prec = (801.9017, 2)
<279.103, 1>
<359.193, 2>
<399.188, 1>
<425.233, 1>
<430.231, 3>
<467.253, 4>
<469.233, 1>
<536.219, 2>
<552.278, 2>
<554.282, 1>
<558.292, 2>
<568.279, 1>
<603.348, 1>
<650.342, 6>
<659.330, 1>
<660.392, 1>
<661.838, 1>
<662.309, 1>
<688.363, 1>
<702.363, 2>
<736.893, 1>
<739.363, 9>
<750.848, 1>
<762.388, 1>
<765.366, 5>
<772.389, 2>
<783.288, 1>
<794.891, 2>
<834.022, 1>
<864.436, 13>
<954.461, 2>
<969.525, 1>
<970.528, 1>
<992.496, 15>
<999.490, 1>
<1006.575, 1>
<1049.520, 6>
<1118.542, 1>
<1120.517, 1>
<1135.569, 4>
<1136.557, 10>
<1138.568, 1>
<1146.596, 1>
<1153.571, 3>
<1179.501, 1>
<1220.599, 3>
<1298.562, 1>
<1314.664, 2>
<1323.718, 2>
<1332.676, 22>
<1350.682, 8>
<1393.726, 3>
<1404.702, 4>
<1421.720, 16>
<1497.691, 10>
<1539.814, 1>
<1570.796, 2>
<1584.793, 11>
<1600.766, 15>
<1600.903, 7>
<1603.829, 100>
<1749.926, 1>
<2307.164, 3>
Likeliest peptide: HLWNVDVQGSK(hib)AY
Confidence in the match: highly likely, 90%
Mods: hydroxyisobutyrylation on K11 | Mass error: +3.1 ppm | Source protein: Argininosuccinate lyase (Asl, Q91YI0) | Position in protein: 33-45 | Neutral mass: 1601.789 Da | Order not shown by the fragments: H1-V5
Peaks accounted for:
  1332.676 b11-H2O+
  1421.720 b12+
  992.496 b8+
  864.436 b7+
  1136.557 b10+
  739.363 y6+
  1350.682 b11+
  650.342 b5+
  1049.520 b9+
  765.366 b6+
  1404.702 b12-NH3+
  467.253 y3+
  430.231 internal GSK(hib)A
  1393.726 a12+
  702.363 b12-H2O++
  359.193 internal GSK(hib)
  1118.542 b10-H2O+
  554.282 y4+

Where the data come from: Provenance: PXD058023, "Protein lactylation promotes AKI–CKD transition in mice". This one is from Mus musculus. Recorded for this sample: material: kidney. Digestion enzyme: trypsin. Spectrometer: timsTOF Pro. Multiply charged fragments may be listed at their singly charged m/z, since the data were charge-deconvoluted.